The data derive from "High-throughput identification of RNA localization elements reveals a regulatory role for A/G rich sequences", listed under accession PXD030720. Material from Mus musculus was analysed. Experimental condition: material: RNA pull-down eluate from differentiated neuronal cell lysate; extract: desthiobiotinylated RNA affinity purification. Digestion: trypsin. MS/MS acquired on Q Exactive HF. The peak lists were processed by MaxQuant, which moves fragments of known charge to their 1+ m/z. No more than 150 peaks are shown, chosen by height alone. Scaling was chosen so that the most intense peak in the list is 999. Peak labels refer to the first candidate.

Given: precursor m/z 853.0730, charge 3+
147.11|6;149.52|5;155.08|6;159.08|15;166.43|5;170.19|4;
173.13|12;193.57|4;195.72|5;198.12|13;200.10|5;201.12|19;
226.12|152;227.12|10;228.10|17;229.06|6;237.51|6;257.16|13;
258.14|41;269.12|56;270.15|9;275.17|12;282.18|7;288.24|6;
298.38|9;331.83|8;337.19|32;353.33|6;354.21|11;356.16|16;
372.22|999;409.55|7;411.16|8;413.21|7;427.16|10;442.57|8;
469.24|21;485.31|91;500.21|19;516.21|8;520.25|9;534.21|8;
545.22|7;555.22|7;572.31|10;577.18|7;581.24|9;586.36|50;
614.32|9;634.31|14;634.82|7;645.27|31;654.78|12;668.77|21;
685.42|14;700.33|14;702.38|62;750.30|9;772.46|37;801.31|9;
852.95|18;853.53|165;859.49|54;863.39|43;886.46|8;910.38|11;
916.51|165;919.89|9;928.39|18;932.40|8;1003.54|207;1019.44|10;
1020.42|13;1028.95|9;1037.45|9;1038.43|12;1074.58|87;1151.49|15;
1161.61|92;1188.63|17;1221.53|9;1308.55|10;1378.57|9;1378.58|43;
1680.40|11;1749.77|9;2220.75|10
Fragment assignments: y1 at 147.11, y2 at 275.17, y3 at 372.22, y4 at 485.31, y5 at 586.36, y6 at 685.42, y7 at 772.46, y8 at 859.49, y9 at 916.51, y10 at 1003.54, y11 at 1074.58, y12 at 1161.61, b2 at 201.12, b5 at 469.24, b8 at 700.33, b9 at 863.39, b11 at 1037.45, b13 at 1151.49, y2-H2O at 257.16, y2-NH3 at 258.14, y3-H2O at 354.21, y12-H2O++ at 572.31, b4-H2O at 337.19, b10-H2O at 932.40, b11-H2O at 1019.44, b11-NH3 at 1020.42, b15-NH3 at 1308.55, b16-H2O at 1378.58, a2 at 173.13, internal PG at 155.08, internal SA at 159.08, internal PQ-CO at 198.12, internal PQ at 226.12, internal PGN at 269.12, internal SPGN at 356.16, internal PGNSGS at 500.21, internal PQ iso1 at 227.12
Leading candidate: LSPGNSGSYSSGGSSASASGSSVTIPQK (0.99)
Mods: none
Molecular formula: C104H169N31O44
Monoisotopic mass: 2556.1940 Da
Backbone bonds with an ion: 18 of 27
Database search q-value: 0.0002
Source protein: AF4/FMR2 family member 4 (Aff4, Q9ESC8)
Neutral mass: 2556.197 Da